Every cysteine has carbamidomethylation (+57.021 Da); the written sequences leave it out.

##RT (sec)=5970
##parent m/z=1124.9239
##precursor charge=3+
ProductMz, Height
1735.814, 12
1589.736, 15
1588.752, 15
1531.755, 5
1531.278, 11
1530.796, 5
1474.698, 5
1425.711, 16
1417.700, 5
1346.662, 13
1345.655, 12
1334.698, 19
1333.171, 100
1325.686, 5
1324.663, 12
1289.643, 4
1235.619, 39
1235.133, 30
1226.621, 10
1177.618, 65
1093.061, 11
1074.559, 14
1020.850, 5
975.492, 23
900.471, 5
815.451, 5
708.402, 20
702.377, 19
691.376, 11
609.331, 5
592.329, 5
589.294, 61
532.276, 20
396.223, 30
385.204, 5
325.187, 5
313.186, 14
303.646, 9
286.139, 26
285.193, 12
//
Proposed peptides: {"VVNPLGQPVDGLGEIETTATRPVEAAAPGVMQR": "90%"}
Modified residues: none | Chemical formula: C145H242N42O48S | Calculated mass: 3371.7507 Da | Intensity explained: 57% | Cleavages seen: 8 of 32 | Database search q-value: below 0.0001 | Protein: ATP synthase subunit alpha (atpA, P95787) | Position in protein: 107-139
Fragment assignments:
285.19,a3
286.14,int DGL
313.19,b3
325.19,int NPL
385.20,int VDGL
396.22,int PLGQ
691.38,y13++
708.40,b7
900.47,y9
1074.56,b21++
1177.62,y23++
1226.62,y24-NH3++
1235.13,y24++
1324.66,y26-NH3++
1333.17,y26++
1334.70,b27-H2O++
1425.71,y28++
1530.80,y30++

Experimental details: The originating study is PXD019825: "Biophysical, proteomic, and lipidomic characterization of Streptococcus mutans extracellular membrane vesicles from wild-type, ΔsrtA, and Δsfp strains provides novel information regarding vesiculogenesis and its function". The sample material stems from Streptococcus mutans serotype C. Recorded for this sample: material: cytoplasmic membrane; medium: Terleckyj defined medium; genotype: sfp deletion. The protease here was trypsin. Spectrometer: Q Exactive HF.